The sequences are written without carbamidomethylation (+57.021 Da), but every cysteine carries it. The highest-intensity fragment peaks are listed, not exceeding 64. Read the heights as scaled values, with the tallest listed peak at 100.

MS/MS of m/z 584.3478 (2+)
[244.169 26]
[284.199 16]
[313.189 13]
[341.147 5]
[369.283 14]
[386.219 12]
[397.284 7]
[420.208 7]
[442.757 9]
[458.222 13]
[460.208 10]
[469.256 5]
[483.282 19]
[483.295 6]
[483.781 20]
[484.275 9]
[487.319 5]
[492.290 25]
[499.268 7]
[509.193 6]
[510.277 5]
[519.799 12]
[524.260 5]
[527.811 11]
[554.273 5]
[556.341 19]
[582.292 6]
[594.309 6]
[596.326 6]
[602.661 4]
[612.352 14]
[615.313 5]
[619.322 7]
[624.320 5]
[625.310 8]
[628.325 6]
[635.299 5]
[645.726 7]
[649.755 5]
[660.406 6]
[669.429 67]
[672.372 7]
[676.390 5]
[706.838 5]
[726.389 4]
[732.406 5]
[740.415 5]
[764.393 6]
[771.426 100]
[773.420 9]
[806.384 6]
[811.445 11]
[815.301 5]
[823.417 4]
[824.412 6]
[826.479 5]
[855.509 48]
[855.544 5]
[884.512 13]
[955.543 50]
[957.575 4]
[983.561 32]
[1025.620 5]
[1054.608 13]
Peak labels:
244.17,y2+ +PK
556.34,y5+ +NVV
669.43,y6+ +L
855.51,y7+ +W
983.56,y8+ +Q
492.29,y8++
1054.61,y9+ +A
527.81,y9++
313.19,b3+ +IAQ
499.27,b4+ +W
612.35,b5+ +L
726.39,b6+ +N
483.78,y8-NH3++
Interpretation: IAQWLNVVPK
Estimated confidence: 99%
Modified residues: none
Elemental formula: C56H90N14O13
Calculated monoisotopic mass: 1166.6812 Da
Mass error: -0.1 ppm
Bond coverage: 7 of 9
Protein: Alpha-2-macroglobulin like 1 (A2ML1, F1MB32)
Location: 170-179
Precursor neutral mass: 1166.681 Da

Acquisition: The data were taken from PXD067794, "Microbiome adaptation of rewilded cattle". Taxon: Bos taurus. The digesting enzyme was trypsin. Which instrument? timsTOF Pro.